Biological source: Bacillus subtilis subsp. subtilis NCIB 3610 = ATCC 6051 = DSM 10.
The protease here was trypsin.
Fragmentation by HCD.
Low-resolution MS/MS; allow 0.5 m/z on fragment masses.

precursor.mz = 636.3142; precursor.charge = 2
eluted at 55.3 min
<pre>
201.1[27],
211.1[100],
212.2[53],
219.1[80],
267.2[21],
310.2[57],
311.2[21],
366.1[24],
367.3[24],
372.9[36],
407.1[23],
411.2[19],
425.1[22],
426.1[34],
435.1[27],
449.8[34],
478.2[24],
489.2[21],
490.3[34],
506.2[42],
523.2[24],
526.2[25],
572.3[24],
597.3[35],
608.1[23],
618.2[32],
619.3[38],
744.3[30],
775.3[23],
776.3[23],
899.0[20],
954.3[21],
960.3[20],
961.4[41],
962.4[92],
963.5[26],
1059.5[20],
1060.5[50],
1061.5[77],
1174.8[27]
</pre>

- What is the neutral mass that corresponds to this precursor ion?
  1270.614 Da, the result of (m/z minus 1.00728) times 2.

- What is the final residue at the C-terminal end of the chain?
  Glutamate (E)

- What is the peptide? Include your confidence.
  (pyro)-QVVPVLTDAM(ox)AE - 99%

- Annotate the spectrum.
  y2-H2O 201.1
b2 211.1
y2 219.1
b3 310.2
y3 366.1
b4 407.1
a5 478.2
b5-NH3 489.2
b5 506.2
b6 619.3
y9 962.4
y9 13C 963.5
y10 1061.5

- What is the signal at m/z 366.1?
  That's y3 at m/z 366.1, in other words the last 3 residues (MAE), charge 1+.

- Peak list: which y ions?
  y2, y3, y9 and y10.

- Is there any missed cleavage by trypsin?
  The peptide contains none.

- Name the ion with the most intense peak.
  The annotation at m/z 211.1 is b2, which stands for the first 2 residues (QV), charge 1+.